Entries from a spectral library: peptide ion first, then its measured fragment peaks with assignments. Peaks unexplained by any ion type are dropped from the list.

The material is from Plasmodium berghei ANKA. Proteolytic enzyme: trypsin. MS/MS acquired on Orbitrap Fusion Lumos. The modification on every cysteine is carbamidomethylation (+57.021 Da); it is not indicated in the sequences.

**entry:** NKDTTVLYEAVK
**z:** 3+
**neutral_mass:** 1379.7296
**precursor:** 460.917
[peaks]
Masse 129.102 Int. 100 <y1-H2O>;
Masse 130.087 Int. 6 <y1-NH3>;
Masse 136.076 Int. 32 <Y immonium>;
Masse 147.113 Int. 16 <y1>;
Masse 246.181 Int. 8 <y2>;
Masse 317.219 Int. 15 <y3>;
Masse 364.152 Int. 10 <int. YEA>;
Masse 441.210 Int. 7 <b4-H2O>;
Masse 446.262 Int. 10 <y4>;
Masse 532.274 Int. 13 <a5>;
Masse 542.258 Int. 17 <b5-H2O>;
Masse 560.270 Int. 17 <b5>;
Masse 609.326 Int. 47 <y5>;
Masse 641.329 Int. 7 <b6-H2O>;
Masse 659.339 Int. 13 <b6>;
Masse 722.412 Int. 29 <y6>
//
Match probability: 99%

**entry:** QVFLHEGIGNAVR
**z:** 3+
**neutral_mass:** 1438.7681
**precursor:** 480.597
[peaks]
Masse 172.073 Int. 8 <int. GN>;
Masse 175.119 Int. 32 <y1>;
Masse 200.140 Int. 32 <a2>;
Masse 210.124 Int. 11 <b2-H2O>;
Masse 211.108 Int. 9 <b2-NH3>;
Masse 243.110 Int. 6 <int. GNA>;
Masse 251.151 Int. 15 <int. LH>;
Masse 257.162 Int. 6 <y2-NH3>;
Masse 267.109 Int. 16 <int. HE>;
Masse 274.188 Int. 13 <y2>;
Masse 285.154 Int. 5 <int. IGN>;
Masse 304.172 Int. 18 <b5-H2O^2>;
Masse 324.132 Int. 10 <int. HEG>;
Masse 328.200 Int. 5 <y3-NH3>;
Masse 335.191 Int. 14 <y7-NH3^2>;
Masse 345.226 Int. 22 <y3>;
Masse 357.193 Int. 23 <b3-H2O>;
Masse 368.693 Int. 13 <b6-H2O^2>;
Masse 380.193 Int. 7 <int. LHE>;
Masse 397.205 Int. 23 <b7-H2O^2>;
Masse 398.219 Int. 13 <int. FLH>;
Masse 459.269 Int. 21 <y4>;
Masse 470.278 Int. 28 <b4-H2O>;
Masse 474.594 Int. 14 <precursor-H2O^3>;
Masse 474.929 Int. 17 <precursor-H2O^3 isotope>;
Masse 476.754 Int. 39 <y9^2>;
Masse 499.264 Int. 13 <y5-NH3>;
Masse 516.291 Int. 100 <y5>;
Masse 524.788 Int. 8 <y10-NH3^2>;
Masse 527.263 Int. 7 <int. FLHE>;
Masse 533.297 Int. 7 <y10^2>;
Masse 597.828 Int. 6 <y11-H2O^2>;
Masse 606.830 Int. 12 <y11^2>;
Masse 629.376 Int. 13 <y6>;
Masse 686.397 Int. 73 <y7>;
Masse 737.365 Int. 12 <b6-NH3>;
Masse 794.388 Int. 30 <b7-NH3>;
Masse 815.440 Int. 65 <y8>;
Masse 952.502 Int. 13 <y9>
//
Match probability: 99%

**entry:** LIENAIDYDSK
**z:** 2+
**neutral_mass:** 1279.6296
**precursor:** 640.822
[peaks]
Masse 147.114 Int. 6 <y1>;
Masse 199.181 Int. 100 <a2>;
Masse 227.176 Int. 38 <b2>;
Masse 234.146 Int. 24 <y2>;
Masse 299.172 Int. 7 <int. NAI>;
Masse 315.130 Int. 8 <int. ENA>;
Masse 349.173 Int. 12 <y3>;
Masse 428.216 Int. 8 <int. IENA>;
Masse 512.237 Int. 21 <y4>;
Masse 541.297 Int. 8 <b5>;
Masse 627.266 Int. 31 <y5>;
Masse 740.350 Int. 27 <y6>;
Masse 811.388 Int. 12 <y7>;
Masse 925.432 Int. 29 <y8>;
Masse 1036.458 Int. 13 <y9-H2O>;
Masse 1054.472 Int. 69 <y9>
//
Match probability: 99%

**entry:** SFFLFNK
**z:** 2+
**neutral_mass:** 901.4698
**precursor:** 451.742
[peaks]
Masse 120.081 Int. 35 <F immonium>;
Masse 129.102 Int. 11 <y1-H2O>;
Masse 130.087 Int. 3 <y1-NH3>;
Masse 147.113 Int. 5 <y1>;
Masse 207.113 Int. 100 <a2>;
Masse 235.108 Int. 12 <b2>;
Masse 243.146 Int. 3 <y2-H2O>;
Masse 244.130 Int. 6 <y2-NH3>;
Masse 261.158 Int. 28 <y2>;
Masse 262.119 Int. 3 <int. FN>;
Masse 382.179 Int. 3 <b3>;
Masse 391.199 Int. 3 <y3-NH3>;
Masse 408.226 Int. 25 <y3>;
Masse 521.311 Int. 14 <y4>;
Masse 522.273 Int. 2 <int. FLFN>;
Masse 668.379 Int. 27 <y5>
//
Match probability: 98%

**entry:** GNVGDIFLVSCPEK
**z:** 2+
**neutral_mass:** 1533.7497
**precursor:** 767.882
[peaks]
Masse 172.072 Int. 82 <b2>;
Masse 373.209 Int. 74 <y3>;
Masse 533.239 Int. 31 <y4>;
Masse 620.274 Int. 64 <y5>;
Masse 719.343 Int. 54 <y6>;
Masse 832.424 Int. 47 <y7>;
Masse 979.495 Int. 100 <y8>;
Masse 1264.627 Int. 79 <y11>
//
Match probability: 99%